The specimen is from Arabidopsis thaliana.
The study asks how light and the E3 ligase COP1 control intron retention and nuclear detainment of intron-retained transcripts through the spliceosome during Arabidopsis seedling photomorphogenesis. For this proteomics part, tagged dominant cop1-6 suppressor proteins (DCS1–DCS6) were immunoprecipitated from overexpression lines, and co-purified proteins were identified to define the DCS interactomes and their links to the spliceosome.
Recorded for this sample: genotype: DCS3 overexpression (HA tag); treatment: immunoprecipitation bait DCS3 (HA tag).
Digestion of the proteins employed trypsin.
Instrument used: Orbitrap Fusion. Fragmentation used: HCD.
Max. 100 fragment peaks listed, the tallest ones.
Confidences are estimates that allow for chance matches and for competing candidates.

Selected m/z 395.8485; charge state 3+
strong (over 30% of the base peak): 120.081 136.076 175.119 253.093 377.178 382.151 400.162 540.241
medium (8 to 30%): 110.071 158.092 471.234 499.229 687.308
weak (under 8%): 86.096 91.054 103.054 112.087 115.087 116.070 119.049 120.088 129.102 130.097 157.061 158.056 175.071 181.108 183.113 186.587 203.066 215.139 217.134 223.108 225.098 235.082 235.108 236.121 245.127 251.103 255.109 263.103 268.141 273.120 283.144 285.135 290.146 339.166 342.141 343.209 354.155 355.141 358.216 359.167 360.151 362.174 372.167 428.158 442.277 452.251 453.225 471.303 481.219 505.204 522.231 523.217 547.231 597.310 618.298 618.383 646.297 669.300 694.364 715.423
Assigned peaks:
- 110.071: Imm-H
- 112.087: Imm-R-NH3
- 120.081: Imm-F
- 136.076: Imm-Y
- 158.092: y(1)-NH3
- 175.071: int. SD-CO
- 175.119: y(1)
- 203.066: int. SD
- 223.108: int. YS-CO
- 225.098: a(2)
- 235.082: b(2)-H2O
- 235.108: int. DF-CO
- 251.103: int. YS
- 253.093: b(2)
- 263.103: int. DF
- 273.120: y(2)-NH3
- 290.146: y(2)
- 359.167: y(3)-H2O
- 360.151: y(3)-NH3
- 362.174: int. DFV
- 372.167: a(3)
- 377.178: y(3)
- 382.151: b(3)-H2O
- 400.162: b(3)
- 471.234: a(4)
- 481.219: b(4)-H2O
- 499.229: b(4)
- 522.231: y(4)-H2O
- 523.217: y(4)-NH3
- 540.241: y(4)
- 646.297: b(5)
- 669.300: y(5)-H2O
- 687.308: y(5)
Ranking:
1) HDFVFYSDR, high, 99%
Modifications: none; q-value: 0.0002; Neutral mass: 1184.524 Da; Order taken from the database: H1-D2